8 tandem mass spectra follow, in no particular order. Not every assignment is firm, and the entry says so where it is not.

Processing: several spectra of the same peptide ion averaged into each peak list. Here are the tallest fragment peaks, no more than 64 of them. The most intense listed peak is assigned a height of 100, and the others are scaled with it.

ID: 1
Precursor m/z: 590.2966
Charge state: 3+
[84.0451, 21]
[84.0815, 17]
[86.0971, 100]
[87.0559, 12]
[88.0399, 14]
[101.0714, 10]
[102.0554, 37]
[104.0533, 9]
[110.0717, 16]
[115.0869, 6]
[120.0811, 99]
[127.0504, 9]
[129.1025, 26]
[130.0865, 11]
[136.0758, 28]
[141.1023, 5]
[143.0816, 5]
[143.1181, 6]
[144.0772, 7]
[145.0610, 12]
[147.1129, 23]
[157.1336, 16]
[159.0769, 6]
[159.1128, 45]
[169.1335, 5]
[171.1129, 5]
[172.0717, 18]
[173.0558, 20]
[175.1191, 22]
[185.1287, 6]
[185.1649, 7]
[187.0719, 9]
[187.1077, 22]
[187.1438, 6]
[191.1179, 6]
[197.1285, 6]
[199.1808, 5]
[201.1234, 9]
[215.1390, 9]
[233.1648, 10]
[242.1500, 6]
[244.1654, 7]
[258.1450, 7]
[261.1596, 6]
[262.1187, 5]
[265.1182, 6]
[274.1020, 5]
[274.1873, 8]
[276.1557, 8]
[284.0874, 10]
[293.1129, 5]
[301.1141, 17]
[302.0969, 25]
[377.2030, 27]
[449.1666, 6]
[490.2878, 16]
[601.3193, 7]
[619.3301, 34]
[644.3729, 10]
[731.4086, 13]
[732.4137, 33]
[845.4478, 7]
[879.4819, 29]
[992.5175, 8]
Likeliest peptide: NQAFKN(deam)GEFIEITEK [0.70]; else N(deam)QAFKNGEFIEITEK [0.30]
Assigned peaks (first sequence): {"84.05": "imm. E-18", "84.08": "imm. K-17", "86.10": "imm. L/I", "87.06": "a(1)", "101.07": "imm. Q", "102.06": "imm. E", "120.08": "imm. F", "129.10": "y(1)-18", "130.09": "y(1)-17", "145.06": "internal-N(deam)G-28", "147.11": "y(1)", "159.08": "internal-GE-28", "173.06": "internal-N(deam)G", "187.07": "internal-GE", "187.14": "internal-IT-28", "197.13": "internal-IT-18", "215.14": "internal-IT", "233.16": "internal-FI-28", "258.15": "y(2)-18", "261.16": "internal-FI", "276.16": "y(2)", "284.09": "internal-N(deam)GE-18", "302.10": "internal-N(deam)GE", "377.20": "y(3)", "449.17": "internal-N(deam)GEF", "490.29": "y(4)", "601.32": "y(5)-18", "619.33": "y(5)", "732.41": "y(6)", "879.48": "y(7)"}

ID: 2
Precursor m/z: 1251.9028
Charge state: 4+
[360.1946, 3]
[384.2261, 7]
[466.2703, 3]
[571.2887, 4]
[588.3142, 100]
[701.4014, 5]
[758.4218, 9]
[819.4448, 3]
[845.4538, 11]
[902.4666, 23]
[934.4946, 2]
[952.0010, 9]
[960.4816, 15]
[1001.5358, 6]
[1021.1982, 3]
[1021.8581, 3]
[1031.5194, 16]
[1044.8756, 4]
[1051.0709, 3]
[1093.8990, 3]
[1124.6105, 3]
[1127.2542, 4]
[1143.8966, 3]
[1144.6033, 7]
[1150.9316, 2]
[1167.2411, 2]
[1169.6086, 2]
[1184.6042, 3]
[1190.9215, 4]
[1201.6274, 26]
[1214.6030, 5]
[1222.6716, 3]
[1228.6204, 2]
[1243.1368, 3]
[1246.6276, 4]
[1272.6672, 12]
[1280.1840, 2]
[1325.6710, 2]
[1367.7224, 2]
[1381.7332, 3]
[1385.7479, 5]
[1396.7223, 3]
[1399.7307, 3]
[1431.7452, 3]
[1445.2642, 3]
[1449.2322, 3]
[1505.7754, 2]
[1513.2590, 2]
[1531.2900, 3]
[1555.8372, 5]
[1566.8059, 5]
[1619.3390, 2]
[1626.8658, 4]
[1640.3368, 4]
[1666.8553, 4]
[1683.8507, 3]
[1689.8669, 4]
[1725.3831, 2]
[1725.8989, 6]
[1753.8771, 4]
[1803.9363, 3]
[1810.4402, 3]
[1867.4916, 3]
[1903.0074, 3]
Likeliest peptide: NGVLVYFQGQFIHYPAKPVSVVDTTGAGDAFVAGLLAGLADSGIPTNTR [0.90]
Assigned peaks: {"384.23": "b(4)", "466.27": "b(5)-17", "571.29": "y(5)-17", "588.31": "y(5)", "701.40": "y(6)", "758.42": "y(7)", "845.45": "y(8)", "960.48": "y(9)", "1021.20": "b(29)^3", "1031.52": "y(10)", "1044.88": "b(30)^3", "1093.90": "b(31)^3", "1144.60": "y(11)", "1169.61": "b(34)^3", "1184.60": "y(12)-17", "1201.63": "y(12)", "1222.67": "b(22)^2", "1272.67": "y(13)", "1280.18": "b(23)^2", "1367.72": "y(14)-18", "1385.75": "y(14)", "1445.26": "b(27)^2", "1531.29": "b(29)^2", "1555.84": "y(16)", "1566.81": "b(30)^2", "1640.34": "b(31)^2", "1666.86": "b(14)", "1689.87": "b(32)^2", "1725.38": "b(33)^2", "1725.90": "b(33)^2 M+1", "1753.88": "b(34)^2", "1810.44": "b(35)^2", "1867.49": "y(38)-18^2"}

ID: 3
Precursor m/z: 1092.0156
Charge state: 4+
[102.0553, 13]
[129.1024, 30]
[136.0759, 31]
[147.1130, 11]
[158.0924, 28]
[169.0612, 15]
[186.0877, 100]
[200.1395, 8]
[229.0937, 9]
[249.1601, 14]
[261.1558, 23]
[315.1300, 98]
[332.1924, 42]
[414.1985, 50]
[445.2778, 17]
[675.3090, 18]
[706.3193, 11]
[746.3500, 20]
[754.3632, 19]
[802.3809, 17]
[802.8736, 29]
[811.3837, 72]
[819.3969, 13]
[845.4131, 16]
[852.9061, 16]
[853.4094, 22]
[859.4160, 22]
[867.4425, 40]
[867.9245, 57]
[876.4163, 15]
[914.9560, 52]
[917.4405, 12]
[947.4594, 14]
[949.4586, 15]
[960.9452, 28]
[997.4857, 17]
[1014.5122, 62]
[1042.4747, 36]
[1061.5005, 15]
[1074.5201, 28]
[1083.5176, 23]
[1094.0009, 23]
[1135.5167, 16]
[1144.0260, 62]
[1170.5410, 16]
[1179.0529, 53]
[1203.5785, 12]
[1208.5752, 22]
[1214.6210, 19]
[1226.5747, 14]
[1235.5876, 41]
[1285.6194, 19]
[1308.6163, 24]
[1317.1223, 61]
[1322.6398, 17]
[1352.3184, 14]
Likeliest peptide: NAEVWAAGLKYDAN(deam)N(deam)IYLATTYSETQNM(ox)TVFGNNHIANK [0.99]
Assigned peaks: {"102.06": "imm. E", "129.10": "y(1)-18", "136.08": "imm. Y", "147.11": "y(1)", "158.09": "a(2)", "169.06": "b(2)-17", "186.09": "b(2)", "229.09": "internal-NN", "261.16": "y(2)", "315.13": "b(3)", "332.19": "y(3)", "414.20": "b(4)", "445.28": "y(4)", "802.38": "y(14)^2", "802.87": "y(14)^2 M+1", "852.91": "y(15)^2", "853.41": "y(15)^2 M+1", "867.44": "y(8)", "917.44": "y(16)^2", "960.95": "y(17)^2", "997.49": "y(9)-17", "1014.51": "y(9)", "1042.47": "y(18)^2", "1170.54": "y(21)-17^2", "1179.05": "y(21)^2", "1203.58": "y(22)-64^2", "1208.58": "y(32)^3", "1214.62": "y(11)", "1226.57": "y(22)-18^2", "1235.59": "y(22)^2", "1308.62": "y(23)-17^2", "1317.12": "y(23)^2"}

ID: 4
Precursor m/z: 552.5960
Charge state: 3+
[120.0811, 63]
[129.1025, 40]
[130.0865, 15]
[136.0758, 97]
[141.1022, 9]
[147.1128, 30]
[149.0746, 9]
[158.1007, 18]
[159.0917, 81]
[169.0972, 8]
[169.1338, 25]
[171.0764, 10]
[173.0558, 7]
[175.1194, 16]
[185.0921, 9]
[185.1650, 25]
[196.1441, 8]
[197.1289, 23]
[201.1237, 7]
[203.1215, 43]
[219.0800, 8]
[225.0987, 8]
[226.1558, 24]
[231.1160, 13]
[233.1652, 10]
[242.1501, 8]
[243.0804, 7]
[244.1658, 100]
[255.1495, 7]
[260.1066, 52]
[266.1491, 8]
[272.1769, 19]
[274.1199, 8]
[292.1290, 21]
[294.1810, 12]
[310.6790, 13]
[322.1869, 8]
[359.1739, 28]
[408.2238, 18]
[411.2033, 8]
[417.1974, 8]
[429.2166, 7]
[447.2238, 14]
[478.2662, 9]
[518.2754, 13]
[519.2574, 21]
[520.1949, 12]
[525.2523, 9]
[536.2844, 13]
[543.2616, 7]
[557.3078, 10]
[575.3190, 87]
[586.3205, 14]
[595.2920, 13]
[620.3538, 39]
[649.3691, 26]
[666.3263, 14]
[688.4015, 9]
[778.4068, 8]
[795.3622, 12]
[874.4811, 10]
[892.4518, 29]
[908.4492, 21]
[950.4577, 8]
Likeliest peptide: MQVPSYGDELQNFK [0.99]
Assigned peaks: {"120.08": "imm. F", "129.10": "y(1)-18", "130.09": "y(1)-17", "136.08": "imm. Y", "147.11": "y(1)", "243.08": "b(2)-17", "260.11": "b(2)", "294.18": "y(2)", "359.17": "b(3)", "408.22": "y(3)", "447.22": "y(7)^2", "518.28": "y(4)-18", "519.26": "y(4)-17", "525.25": "b(5)-18", "536.28": "y(4)", "543.26": "b(5)", "649.37": "y(5)", "778.41": "y(6)", "950.46": "y(8)"}

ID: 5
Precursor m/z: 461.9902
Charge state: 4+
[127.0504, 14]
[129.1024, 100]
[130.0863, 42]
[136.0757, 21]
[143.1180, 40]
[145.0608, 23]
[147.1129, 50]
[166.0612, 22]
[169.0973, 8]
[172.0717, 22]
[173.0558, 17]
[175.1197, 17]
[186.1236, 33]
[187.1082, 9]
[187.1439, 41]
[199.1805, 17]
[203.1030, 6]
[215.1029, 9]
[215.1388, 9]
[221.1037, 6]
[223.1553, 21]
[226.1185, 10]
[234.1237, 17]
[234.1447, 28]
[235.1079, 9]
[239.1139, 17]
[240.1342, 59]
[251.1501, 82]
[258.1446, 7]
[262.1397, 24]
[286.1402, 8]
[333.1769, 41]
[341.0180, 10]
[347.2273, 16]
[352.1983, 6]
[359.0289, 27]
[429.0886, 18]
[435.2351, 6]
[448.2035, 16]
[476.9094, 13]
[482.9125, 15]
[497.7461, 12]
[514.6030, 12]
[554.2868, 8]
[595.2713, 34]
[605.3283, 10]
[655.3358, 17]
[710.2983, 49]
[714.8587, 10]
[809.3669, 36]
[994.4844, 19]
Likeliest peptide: N(deam)GIIHTTIGKVDFDADK [0.99]
Assigned peaks: {"129.10": "y(1)-18", "130.09": "y(1)-17", "145.06": "a(2)", "147.11": "y(1)", "173.06": "b(2)", "258.14": "a(3)", "262.14": "y(2)", "286.14": "b(3)", "333.18": "y(3)", "352.20": "internal-IHT", "448.20": "y(4)", "482.91": "y(13)^3", "497.75": "y(9)^2", "554.29": "y(10)^2", "595.27": "y(5)", "655.34": "y(12)^2", "710.30": "y(6)", "714.86": "y(13)-18^2", "809.37": "y(7)", "994.48": "y(9)"}

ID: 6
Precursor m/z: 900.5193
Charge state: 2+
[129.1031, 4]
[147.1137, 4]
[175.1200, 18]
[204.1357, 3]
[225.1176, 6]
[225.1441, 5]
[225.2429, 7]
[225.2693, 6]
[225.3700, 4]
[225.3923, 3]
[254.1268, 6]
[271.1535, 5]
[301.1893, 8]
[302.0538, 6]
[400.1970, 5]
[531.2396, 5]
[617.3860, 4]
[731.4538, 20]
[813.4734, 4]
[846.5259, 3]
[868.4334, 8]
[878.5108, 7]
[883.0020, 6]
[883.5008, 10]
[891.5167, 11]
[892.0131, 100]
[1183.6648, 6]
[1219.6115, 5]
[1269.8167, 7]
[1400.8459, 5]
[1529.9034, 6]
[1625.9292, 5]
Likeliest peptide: NREMPVKVTKPVFVR [0.90]
Assigned peaks: {"175.12": "y(1)", "254.13": "b(2)-17", "271.15": "b(2)", "400.20": "b(3)", "531.24": "b(4)", "617.39": "y(5)", "813.47": "b(14)^2", "846.53": "y(7)", "891.52": "precursor-18^2", "892.01": "precursor-17^2", "1183.66": "b(10)", "1269.82": "y(11)", "1400.85": "y(12)", "1529.90": "y(13)", "1625.93": "b(14)"}

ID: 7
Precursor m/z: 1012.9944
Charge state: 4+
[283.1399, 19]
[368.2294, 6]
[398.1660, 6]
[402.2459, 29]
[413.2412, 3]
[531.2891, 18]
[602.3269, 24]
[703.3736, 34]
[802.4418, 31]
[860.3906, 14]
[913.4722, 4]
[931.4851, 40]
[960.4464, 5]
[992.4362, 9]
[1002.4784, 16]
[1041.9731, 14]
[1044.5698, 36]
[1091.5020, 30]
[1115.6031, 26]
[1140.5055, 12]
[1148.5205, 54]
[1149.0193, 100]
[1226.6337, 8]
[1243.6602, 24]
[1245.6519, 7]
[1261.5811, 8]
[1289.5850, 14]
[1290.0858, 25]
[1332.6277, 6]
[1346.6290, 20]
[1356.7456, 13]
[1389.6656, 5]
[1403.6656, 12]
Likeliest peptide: NFDN(deam)MREDEGLADRATFVVDPQ(deam)GIIQAIEVTAEGIGR [0.35]; else N(deam)FDNMREDEGLADRATFVVDPQ(deam)GIIQAIEVTAEGIGR [0.25]; else NFDN(deam)MREDEGLADRATFVVDPQGIIQ(deam)AIEVTAEGIGR [0.10]; else N(deam)FDNMREDEGLADRATFVVDPQGIIQ(deam)AIEVTAEGIGR [0.10]
Assigned peaks (first sequence): {"402.25": "y(4)", "413.24": "internal-Q(deam)GII", "531.29": "y(5)", "602.33": "y(6)", "703.37": "y(7)", "802.44": "y(8)", "913.47": "y(9)-18", "931.49": "y(9)", "992.44": "b(17)^2", "1002.48": "b(27)^3", "1041.97": "b(18)^2", "1044.57": "y(10)", "1091.50": "b(19)^2", "1115.60": "y(11)", "1140.51": "b(20)-17^2", "1149.02": "b(20)^2", "1226.63": "y(12)-17", "1243.66": "y(12)", "1356.75": "y(13)", "1403.67": "b(25)^2"}

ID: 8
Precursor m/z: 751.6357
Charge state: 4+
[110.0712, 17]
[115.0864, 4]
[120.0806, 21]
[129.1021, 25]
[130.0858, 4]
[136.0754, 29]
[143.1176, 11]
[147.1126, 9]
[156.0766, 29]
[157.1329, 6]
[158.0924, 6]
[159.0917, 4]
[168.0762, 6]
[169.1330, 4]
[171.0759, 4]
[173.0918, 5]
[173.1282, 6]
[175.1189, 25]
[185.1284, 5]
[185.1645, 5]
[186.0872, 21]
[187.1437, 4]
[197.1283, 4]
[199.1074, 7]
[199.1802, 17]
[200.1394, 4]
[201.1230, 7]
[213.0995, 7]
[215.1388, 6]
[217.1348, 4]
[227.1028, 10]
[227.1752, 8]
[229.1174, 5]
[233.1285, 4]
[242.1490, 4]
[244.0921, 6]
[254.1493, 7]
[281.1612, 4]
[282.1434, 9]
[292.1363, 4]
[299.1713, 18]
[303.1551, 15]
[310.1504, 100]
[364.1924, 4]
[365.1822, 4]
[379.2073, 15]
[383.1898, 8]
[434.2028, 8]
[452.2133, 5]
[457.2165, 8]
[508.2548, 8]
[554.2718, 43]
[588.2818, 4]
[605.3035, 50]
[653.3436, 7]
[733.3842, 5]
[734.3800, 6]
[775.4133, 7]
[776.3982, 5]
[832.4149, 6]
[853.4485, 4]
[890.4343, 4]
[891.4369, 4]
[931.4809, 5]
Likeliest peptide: N(deam)LFDLGGEQRLEKQGITSYSLVPFPGH [0.90]
Assigned peaks: {"110.07": "imm. H", "120.08": "imm. F", "136.08": "imm. Y", "156.08": "y(1)", "201.12": "a(2)", "213.10": "y(2)", "229.12": "b(2)", "244.09": "internal-GGE", "292.14": "y(3)-18", "299.17": "internal-QGI", "310.15": "y(3)", "364.19": "internal-YSL", "457.22": "y(4)", "554.27": "y(5)", "653.34": "y(6)", "853.45": "y(8)"}

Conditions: The analysed material came from Escherichia coli. Frag. method: HCD.